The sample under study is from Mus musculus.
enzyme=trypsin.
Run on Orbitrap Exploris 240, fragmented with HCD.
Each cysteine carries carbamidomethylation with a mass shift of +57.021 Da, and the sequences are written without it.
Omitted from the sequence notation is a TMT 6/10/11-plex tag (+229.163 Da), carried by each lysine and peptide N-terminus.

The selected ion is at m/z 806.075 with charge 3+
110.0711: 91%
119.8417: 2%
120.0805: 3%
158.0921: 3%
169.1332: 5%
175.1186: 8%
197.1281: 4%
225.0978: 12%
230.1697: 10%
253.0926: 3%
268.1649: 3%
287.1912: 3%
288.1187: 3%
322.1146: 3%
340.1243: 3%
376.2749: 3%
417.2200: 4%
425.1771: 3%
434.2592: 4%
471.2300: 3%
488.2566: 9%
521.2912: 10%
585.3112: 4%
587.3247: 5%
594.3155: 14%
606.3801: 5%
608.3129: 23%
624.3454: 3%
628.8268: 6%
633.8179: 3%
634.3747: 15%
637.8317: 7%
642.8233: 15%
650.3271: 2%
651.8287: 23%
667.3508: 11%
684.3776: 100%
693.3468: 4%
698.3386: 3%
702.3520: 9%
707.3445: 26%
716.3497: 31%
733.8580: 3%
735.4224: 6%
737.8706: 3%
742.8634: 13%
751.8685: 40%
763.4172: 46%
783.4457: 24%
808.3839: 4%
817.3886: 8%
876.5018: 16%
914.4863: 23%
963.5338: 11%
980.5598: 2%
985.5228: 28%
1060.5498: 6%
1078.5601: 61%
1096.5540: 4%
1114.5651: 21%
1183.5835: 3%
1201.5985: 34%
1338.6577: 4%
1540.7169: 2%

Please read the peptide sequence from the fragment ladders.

With m/z 806.075 and charge 3+, the precursor has a neutral mass of 2415.203 Da.

With water plus a proton (19.018) as the starting point, the y ladder from the C-terminus reads:
y1 175.1186: +156.1008 = R
y ion 417.2200: +242.1014 = a gap, perhaps N + Q
y ion 488.2566: +71.0366 = A
y ion 587.3247: +99.0681 = V
y ion 684.3776: +97.0529 = P
y ion 783.4457: +99.0681 = V
y ion 914.4863: +131.0406 = M
y ion 985.5228: +71.0365 = A
y ion 1114.5651: +129.0423 = E
y ion 1201.5985: +87.0334 = S
y ion 1338.6577: +137.0592 = H
y ion 1540.7169: +202.0592 = a gap, perhaps A + M, or D + S
Last y -> MH+ (whole peptide): 875.49 = a stretch of undetermined residues

Reading from the N-terminal end, the b series starts at a proton (1.007):
b1 287.1912: +286.1839 = G with the terminal +229.16
b2 434.2592: +147.0680 = F
b3 521.2912: +87.0320 = S
b4 634.3747: +113.0835 = L/I
b5 763.4172: +129.0425 = E
b6 876.5018: +113.0846 = L/I
b7 963.5338: +87.0320 = S
b8 1078.5601: +115.0263 = D

That gives GFSLELSDHSEAMVPVA[242.1014]R; these steps do not settle the rest. I and L are not distinguished.

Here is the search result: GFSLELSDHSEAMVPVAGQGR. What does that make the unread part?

242.1014 Da is GQG, whose residues add up to 242.102.
Total: 2415.206 Da calculated, 2415.203 Da from the precursor.

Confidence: very high, 99%
Marked peaks: immonium H 110.0711, immonium F 120.0805, y1-NH3 158.0921, internal VP-CO 169.1332, y1 175.1186, internal VP 197.1281, internal HS 225.0978, cleaved tag 230.1697, internal DH 253.0926, internal PVA 268.1649, b1 287.1912, internal SEA 288.1187, internal SDH-H2O 322.1146, internal SDH 340.1243, y4 417.2200, internal HSEA 425.1771, b2 434.2592, y5-NH3 471.2300, y5 488.2566, b3 521.2912, y6 587.3247, a4 606.3801, b9++ 608.3129, b4 634.3747, b10-H2O++ 642.8233, b10++ 651.8287, y7-NH3 667.3508, y7 684.3776, b11-H2O++ 707.3445, b11++ 716.3497, a5 735.4224, b12-H2O++ 742.8634, b12++ 751.8685, b5 763.4172, y8 783.4457, b13-H2O++ 808.3839, b13++ 817.3886, b6 876.5018, y9 914.4863, b7 963.5338, y10 985.5228, b8-H2O 1060.5498, b8 1078.5601, y11-H2O 1096.5540, y11 1114.5651, y12-H2O 1183.5835, y12 1201.5985, y13 1338.6577, y15 1540.7169